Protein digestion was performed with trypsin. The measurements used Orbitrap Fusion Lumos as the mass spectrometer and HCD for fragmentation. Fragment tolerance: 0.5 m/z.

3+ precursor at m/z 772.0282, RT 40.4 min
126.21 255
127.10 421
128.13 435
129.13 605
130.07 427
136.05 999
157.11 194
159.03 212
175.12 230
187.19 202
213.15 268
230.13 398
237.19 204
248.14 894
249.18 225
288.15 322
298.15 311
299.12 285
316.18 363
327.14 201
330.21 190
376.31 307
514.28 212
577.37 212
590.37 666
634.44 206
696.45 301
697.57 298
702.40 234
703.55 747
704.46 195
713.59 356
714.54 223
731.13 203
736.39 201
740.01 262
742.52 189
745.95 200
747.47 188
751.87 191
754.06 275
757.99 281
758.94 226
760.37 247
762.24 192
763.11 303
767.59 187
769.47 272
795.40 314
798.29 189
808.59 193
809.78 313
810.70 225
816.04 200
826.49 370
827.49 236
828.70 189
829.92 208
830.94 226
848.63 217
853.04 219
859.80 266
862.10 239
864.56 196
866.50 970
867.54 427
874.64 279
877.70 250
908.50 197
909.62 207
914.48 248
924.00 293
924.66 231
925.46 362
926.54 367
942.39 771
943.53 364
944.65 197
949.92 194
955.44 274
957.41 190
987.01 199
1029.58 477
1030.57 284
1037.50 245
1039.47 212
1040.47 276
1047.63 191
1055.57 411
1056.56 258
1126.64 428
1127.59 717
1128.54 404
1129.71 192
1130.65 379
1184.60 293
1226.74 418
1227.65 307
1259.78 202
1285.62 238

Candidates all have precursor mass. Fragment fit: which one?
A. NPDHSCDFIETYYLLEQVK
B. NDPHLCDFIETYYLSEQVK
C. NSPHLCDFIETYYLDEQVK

B fits best. The counts of b and y ions that match are 9 for A, 17 for B and 9 for C.

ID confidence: 0.99
Fragment annotation: y1-H2O 129.13, immonium Y 136.05, b2-NH3 213.15, b2 230.13, b3 327.14, b5 577.37, y5 590.37, b11-H2O^2 634.44, y6 703.55, y6 13C 704.46, y12^2 760.37, b7 795.40, y7 866.50, y7 13C 867.54, a8 914.48, b8 942.39, b8 13C 943.53, y8 1029.58, y8 13C 1030.57, b9-H2O 1037.50, b9 1055.57, b9 13C 1056.56, y9 1130.65, b10 1184.60, y10 1259.78, b11 1285.62